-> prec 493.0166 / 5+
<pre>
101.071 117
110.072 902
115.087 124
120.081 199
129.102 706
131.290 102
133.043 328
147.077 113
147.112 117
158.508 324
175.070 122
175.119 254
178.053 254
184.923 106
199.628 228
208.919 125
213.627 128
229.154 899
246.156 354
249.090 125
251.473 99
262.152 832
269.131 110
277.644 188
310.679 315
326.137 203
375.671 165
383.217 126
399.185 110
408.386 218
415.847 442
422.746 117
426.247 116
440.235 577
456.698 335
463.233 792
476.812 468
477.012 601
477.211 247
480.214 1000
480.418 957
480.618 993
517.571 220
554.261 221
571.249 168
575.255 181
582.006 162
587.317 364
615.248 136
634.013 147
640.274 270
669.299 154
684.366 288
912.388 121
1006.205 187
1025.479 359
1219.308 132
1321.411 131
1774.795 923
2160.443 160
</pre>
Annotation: 175.12 y1 +R; 246.16 y2 +A; 383.22 y3 +H; 440.24 y4 +G; 277.64 y5++ +N; 669.30 y6 +D; 399.19 y7++ +Q; 912.39 y8 +D; 456.70 y8++; 1025.48 y9 +L; 1774.80 y15; 269.13 y5-NH3++; 554.26 y10-NH3++; 249.09 a2; 480.21 precursor-CH4SO^5; 101.07 imm. Q; 110.07 imm. H; 133.04 imm. C(cam); 480.42 precursor-CH4SO^5 M+1; 480.62 precursor-CH4SO^5 M+2
Best candidate: M[+15.9949]ELHC[+57.0215]PQC[+57.0215]QHVLDQDNGHAR
Conf.: 0.98
Next best: none found
Elemental formula: C98H153N35O34S3 | Theoretical neutral mass: 2460.0481 Da | Error: -0.6 ppm | Intensity explained: 44% | Bonds covered: 10 of 19 | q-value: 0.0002 | Measured neutral mass: 2460.047 Da | Order not shown by the fragments: M1-C5, P6-V11

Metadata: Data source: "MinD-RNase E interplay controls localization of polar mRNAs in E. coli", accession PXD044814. Species sampled: Escherichia coli. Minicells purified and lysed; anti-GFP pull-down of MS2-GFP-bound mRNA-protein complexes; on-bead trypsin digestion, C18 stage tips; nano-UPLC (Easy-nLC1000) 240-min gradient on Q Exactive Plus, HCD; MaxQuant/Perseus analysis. Recorded for this sample: strain: chi1488 (minicell-producing); material: minicells (cell poles); extract: anti-GFP pull-down of MS2-GFP-bound RNA, on-bead tryptic digest. The enzyme used for digestion was trypsin. Instrument of acquisition: Q Exactive Plus. Fragments with a clear isotope pattern were recalculated as singly charged ions.